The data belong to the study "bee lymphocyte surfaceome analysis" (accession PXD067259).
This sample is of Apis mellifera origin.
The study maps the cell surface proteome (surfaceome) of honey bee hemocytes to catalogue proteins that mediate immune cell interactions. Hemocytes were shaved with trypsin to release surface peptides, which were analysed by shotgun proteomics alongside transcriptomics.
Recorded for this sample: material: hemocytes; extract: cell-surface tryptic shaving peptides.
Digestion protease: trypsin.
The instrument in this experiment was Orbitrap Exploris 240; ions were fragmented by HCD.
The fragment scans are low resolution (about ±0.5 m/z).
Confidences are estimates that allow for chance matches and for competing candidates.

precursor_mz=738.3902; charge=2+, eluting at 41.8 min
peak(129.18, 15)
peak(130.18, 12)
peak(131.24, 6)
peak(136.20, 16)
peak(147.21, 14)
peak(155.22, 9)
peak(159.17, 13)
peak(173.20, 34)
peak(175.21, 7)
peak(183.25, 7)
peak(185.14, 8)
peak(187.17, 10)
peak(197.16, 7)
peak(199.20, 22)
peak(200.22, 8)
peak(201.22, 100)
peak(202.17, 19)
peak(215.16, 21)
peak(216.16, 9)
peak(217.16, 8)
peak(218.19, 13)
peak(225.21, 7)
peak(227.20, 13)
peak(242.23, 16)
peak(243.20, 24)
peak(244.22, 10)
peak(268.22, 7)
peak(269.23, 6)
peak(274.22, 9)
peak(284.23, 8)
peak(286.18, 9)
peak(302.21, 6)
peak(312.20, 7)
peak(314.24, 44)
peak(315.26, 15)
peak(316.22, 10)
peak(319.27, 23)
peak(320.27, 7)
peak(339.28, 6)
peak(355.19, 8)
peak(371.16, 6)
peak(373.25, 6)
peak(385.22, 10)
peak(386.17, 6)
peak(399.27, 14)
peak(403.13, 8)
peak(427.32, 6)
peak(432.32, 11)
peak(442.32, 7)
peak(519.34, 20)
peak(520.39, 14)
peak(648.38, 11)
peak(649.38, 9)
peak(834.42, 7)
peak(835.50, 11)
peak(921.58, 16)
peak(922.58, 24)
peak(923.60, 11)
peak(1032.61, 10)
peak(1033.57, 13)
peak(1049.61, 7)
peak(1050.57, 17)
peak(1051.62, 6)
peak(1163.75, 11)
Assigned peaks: [(147.21, "y1"), (218.19, "y2"), (319.27, "y3"), (432.32, "y4"), (519.34, "y5"), (648.38, "y6"), (834.42, "y7"), (921.58, "y8"), (1049.61, "y9"), (201.22, "b2"), (314.24, "b3"), (427.32, "b4"), (129.18, "y1-H2O"), (302.21, "y3-NH3"), (1032.61, "y9-NH3"), (183.25, "b2-H2O"), (173.20, "a2"), (286.18, "a3"), (399.27, "a4"), (159.17, "immonium W")]
Rank 1: AEILQSWESLTAK, secure, 99%
Mods: none
Formula: C66H106N16O22
Theoretical neutral mass: 1474.7668 Da
Backbone bonds with an ion: 11 of 12
Protein: Spectrin alpha chain isoform X1 (551291, A0A7M7IGA1)
Organism: Apis mellifera
Precursor neutral mass: 1474.766 Da
Residues the ladder does not order: A1-E2